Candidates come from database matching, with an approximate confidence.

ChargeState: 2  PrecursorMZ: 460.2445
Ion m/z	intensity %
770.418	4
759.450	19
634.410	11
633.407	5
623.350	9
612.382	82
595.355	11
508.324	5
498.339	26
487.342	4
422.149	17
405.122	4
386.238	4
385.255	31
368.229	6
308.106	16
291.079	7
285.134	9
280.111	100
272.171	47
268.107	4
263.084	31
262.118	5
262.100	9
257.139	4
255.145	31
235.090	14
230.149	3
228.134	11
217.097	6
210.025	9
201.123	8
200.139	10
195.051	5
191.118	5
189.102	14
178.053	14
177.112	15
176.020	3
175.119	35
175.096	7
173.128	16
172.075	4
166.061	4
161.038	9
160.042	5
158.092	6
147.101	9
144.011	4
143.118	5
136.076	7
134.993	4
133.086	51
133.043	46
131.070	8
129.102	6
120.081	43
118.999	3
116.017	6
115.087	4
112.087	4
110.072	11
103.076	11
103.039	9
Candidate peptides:
#1 C[Carbamidomethyl]FNILPR (0.99)
Explained intensity: 59%
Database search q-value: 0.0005
Assignments: Imm-R-NH3 (112.09), Imm-F (120.08), a1 (133.04), y1-NH3 (158.09), y1 (175.12), int. NI-CO (200.14), int. NI (228.13), y2-NH3 (255.15), int. FN (262.12), y2 (272.17), a2 (280.11), b2 (308.11), y3-NH3 (368.23), y3 (385.26), b3-NH3 (405.12), b3 (422.15), y4 (498.34), y5-NH3 (595.36), y5 (612.38), y6 (759.45)

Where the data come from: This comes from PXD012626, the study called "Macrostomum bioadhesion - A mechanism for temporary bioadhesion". The analysed material came from Macrostomum lignano. The peptides result from digestion with trypsin. Data were collected with HCD fragmentation on Q Exactive.